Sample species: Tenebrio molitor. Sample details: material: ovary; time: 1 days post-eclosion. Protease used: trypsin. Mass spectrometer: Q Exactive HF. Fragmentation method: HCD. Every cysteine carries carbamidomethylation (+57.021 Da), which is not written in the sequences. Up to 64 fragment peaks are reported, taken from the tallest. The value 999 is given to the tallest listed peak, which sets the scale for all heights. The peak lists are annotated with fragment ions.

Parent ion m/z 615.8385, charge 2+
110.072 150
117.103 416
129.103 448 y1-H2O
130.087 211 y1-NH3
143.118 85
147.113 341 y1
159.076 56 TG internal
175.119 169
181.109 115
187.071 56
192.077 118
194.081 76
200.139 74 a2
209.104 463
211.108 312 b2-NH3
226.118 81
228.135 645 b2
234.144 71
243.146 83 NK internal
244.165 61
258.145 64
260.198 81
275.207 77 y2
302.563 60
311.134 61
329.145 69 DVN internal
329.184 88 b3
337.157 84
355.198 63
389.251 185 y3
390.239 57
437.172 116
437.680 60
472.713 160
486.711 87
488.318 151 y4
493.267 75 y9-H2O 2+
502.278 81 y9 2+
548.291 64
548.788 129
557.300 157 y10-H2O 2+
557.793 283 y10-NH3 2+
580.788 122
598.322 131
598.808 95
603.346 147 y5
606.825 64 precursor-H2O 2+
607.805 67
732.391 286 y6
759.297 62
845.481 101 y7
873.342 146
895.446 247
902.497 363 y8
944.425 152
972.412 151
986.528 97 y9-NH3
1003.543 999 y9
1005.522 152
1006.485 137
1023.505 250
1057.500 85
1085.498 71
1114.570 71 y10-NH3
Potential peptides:
1. VQTGIEDVNKK [confident]
Modifications: none
Error: +0.7 ppm
Intensity explained: 53%
Bonds covered: 9 of 10
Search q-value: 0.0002
Organism: Tenebrio molitor
Observed mass: 1229.662 Da
Stretches of unproven order: V1-Q2